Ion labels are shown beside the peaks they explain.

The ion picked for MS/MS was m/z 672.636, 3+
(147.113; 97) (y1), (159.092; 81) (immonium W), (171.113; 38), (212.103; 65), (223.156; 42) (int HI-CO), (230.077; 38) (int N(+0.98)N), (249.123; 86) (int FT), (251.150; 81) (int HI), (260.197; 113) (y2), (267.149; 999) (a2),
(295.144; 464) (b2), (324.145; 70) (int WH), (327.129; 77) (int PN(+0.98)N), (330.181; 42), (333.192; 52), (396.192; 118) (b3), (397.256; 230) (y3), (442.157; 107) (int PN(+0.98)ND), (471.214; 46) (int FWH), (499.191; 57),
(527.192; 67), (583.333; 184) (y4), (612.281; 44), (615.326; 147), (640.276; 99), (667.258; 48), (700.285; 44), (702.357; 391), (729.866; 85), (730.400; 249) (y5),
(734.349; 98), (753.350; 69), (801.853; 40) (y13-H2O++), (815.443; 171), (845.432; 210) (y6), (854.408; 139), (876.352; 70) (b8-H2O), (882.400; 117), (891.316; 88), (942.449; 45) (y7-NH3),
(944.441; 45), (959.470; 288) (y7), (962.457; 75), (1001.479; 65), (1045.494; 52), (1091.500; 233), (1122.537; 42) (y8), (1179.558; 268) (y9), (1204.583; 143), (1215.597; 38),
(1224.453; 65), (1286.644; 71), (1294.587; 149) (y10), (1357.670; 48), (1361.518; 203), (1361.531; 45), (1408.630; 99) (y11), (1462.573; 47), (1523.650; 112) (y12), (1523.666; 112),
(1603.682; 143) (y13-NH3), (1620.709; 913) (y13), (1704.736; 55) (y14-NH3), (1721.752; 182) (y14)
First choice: FFTPN(+0.98)NDGYNDFWHIK
Match confidence: 75%
Competing matches: FFTPNN(+0.98)DGYNDFWHIK (20%)
Taxon: Flavobacterium johnsoniae | Precursor neutral mass: 2014.886 Da

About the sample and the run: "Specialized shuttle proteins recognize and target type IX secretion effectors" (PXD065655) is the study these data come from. Material from Flavobacterium johnsoniae was analysed. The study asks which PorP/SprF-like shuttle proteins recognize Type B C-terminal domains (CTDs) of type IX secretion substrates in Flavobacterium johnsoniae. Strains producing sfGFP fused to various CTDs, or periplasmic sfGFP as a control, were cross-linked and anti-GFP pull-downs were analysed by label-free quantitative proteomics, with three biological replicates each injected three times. The proteins underwent trypsin digestion. Acquisition was done on Q Exactive Plus. Charge deconvolution was applied to those fragments whose charge was readable.